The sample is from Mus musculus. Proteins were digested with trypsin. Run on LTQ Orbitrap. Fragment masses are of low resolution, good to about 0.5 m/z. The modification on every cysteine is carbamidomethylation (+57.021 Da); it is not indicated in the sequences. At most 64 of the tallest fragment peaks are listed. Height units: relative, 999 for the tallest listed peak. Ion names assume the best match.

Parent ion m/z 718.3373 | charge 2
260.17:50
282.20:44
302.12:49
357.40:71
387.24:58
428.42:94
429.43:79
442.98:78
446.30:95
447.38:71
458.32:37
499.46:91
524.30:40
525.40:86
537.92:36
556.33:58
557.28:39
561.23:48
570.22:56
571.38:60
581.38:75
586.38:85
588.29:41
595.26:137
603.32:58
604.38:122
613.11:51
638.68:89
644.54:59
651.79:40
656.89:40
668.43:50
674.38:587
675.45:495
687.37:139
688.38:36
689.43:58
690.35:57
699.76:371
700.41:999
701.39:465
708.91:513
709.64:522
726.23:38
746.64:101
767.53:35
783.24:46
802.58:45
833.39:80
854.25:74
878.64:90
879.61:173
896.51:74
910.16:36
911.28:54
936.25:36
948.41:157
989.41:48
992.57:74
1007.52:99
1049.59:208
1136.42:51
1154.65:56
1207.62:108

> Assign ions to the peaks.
[(282.20, "y2"), (387.24, "b4"), (525.40, "y9²⁺"), (603.32, "b6"), (604.38, "y11²⁺"), (689.43, "y5"), (709.64, "p-H2O²⁺"), (746.64, "y6"), (833.39, "y7"), (948.41, "y8"), (989.41, "b10-H2O"), (1007.52, "b10"), (1049.59, "y9"), (1136.42, "b11-H2O"), (1154.65, "b11"), (1207.62, "y11")]

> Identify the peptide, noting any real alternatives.
DLGTTDSGPYFEK[+6.0201]
Probability correct: 99%

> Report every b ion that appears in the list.
b4, b6, b10 and b11.

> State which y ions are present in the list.
y2, y5, y6, y7, y8, y9 and y11.

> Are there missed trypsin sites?
Zero missed sites.